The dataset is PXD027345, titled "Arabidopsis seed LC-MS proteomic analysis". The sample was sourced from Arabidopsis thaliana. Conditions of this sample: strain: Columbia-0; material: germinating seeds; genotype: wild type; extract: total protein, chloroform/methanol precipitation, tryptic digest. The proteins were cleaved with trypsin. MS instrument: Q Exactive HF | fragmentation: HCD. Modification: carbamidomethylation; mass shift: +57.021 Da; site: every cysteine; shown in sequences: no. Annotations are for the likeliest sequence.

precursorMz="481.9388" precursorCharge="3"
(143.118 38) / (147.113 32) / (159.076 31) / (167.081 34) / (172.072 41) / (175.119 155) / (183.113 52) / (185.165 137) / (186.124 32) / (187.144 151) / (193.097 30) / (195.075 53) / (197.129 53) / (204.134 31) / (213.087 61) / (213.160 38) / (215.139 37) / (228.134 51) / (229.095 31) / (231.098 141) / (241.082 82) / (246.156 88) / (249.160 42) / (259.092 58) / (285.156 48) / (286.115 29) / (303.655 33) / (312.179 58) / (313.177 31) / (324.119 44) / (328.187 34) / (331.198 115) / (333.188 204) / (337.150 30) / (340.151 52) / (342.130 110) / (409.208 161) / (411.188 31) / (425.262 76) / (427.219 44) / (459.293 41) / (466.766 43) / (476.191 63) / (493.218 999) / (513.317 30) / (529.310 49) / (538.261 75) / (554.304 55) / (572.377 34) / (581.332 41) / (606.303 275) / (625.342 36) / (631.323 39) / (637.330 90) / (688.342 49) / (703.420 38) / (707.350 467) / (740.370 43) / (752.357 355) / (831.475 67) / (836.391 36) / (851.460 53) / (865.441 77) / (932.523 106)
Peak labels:
* 147.113 = y1 +K
* 331.198 = y3 +PS
* 459.293 = y4 +K
* 572.377 = y5 +L
* 703.420 = y6 +M
* 831.475 = y8 +GA
* 932.523 = y9 +T
* 466.766 = y9^2
* 228.134 = b2 +LN
Rank 1: LNNGITGAMLKPSK
Certainty: fairly confident
Modified residues: none
Elemental formula: C62H110N18O19S
Monoisotopic mass: 1442.7915 Da
Precursor error: +2.1 ppm
Intensity explained: 9%
Bonds covered: 8 of 13
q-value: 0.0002
Neutral mass: 1442.795 Da
Residues the ladder does not order: L1-N2, N3-I5, G7-A8, P12-S13
Another precursor seems to contribute: VLDVYEAR, charge 2, m/z 482.76; its peaks: y1 175.119, b2 213.160, y2 246.156, b3 328.187, y4 538.261, y5 637.330, y6 752.357, y7 865.441